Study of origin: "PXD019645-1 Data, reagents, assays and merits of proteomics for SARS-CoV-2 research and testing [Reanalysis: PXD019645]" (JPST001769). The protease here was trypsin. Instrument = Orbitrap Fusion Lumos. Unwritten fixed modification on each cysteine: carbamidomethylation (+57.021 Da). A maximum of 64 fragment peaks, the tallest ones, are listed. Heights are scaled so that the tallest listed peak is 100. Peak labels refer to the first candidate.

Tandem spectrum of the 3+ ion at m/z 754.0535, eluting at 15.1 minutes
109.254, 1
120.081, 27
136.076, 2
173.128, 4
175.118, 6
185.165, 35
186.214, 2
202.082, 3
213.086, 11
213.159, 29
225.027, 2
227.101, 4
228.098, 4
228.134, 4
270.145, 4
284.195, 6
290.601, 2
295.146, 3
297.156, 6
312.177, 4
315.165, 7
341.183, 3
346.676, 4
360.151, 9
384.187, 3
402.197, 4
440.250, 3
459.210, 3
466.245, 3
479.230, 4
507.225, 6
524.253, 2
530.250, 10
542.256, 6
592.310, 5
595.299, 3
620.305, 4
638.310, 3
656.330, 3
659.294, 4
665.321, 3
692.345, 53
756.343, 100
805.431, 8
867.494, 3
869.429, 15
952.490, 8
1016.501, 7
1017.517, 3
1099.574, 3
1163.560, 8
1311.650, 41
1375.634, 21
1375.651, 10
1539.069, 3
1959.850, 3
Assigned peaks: 756.34 -> y6; 692.35 -> y6-CH4SO; 1311.65 -> y11-CH4SO; 185.17 -> a2; 213.16 -> b2; 120.08 -> Imm-F; 869.43 -> y7; 213.09 -> internal-PD; 530.25 -> y4; 1375.65 -> y11; 805.43 -> y7-CH4SO; 1163.56 -> y9; 315.17 -> internal-SLN; 1016.50 -> y8; 175.12 -> y1; 297.16 -> internal-SLN-H2O; 507.23 -> internal-PDFF; 284.20 -> b3; 620.31 -> internal-PDFFL; 228.13 -> internal-LN; 659.29 -> y5; 402.20 -> internal-SSLN; 227.10 -> internal-PE; 312.18 -> y2; 867.49 -> b9-H2O; 440.25 -> b5-H2O; 295.15 -> y2-NH3; 202.08 -> internal-NS; 459.21 -> y3
Candidates, best first:
- VLASSLNSLPDFFLPEAM[Oxidation]HR (confidence 0.99)
Elemental formula: C102H158N26O30S; Monoisotopic mass: 2259.1358 Da; Mass error: +1.3 ppm; Share of listed intensity explained: 79%; Measured neutral mass: 2259.139 Da